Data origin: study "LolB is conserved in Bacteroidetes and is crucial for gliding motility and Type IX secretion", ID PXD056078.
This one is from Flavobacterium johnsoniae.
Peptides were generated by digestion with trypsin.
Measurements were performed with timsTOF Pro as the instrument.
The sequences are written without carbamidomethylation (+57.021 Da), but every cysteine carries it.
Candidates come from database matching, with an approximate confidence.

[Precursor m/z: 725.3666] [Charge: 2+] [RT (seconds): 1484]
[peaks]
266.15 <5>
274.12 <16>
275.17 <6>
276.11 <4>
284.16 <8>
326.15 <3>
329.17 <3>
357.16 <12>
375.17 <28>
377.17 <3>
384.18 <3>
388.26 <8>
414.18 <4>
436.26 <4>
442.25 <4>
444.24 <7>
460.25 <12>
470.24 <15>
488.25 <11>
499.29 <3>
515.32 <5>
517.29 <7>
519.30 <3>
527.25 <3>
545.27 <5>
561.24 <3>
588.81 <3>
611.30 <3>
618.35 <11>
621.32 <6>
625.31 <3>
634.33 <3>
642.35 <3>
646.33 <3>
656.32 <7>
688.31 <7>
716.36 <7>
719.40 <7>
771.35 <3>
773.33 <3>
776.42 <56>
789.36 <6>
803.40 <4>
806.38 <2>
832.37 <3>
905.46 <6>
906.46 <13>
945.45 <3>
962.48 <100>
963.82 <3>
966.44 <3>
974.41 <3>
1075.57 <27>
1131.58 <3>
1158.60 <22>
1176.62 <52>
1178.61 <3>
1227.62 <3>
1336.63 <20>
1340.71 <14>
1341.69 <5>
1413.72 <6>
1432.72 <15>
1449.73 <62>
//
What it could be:
#1 LCTIGEGTTEIQK (0.99)
Modified residues: only the fixed ones
Share of listed intensity explained: 73%
Backbone bonds with an ion: 11 of 12
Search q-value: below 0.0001
Precursor neutral mass: 1448.719 Da
Fragment assignments:
- 275.17: y2+ +QK
- 388.26: y3+ +I
- 517.29: y4+ +E
- 618.35: y5+ +T
- 719.40: y6+ +T
- 776.42: y7+ +G
- 905.46: y8+ +E
- 962.48: y9+ +G
- 1075.57: y10+ +I
- 1176.62: y11+ +T
- 588.81: y11++
- 1336.63: y12+ +C
- 274.12: b2+ +LC
- 375.17: b3+ +T
- 488.25: b4+ +I
- 545.27: b5+ +G
- 832.37: b8+ +EGT
- 499.29: y4-H2O+
- 945.45: y9-NH3+
- 1158.60: y11-H2O+
- 357.16: b3-H2O+
- 470.24: b4-H2O+
- 656.32: b6-H2O+
- 716.36: parent-H2O++
- 1449.73: parent+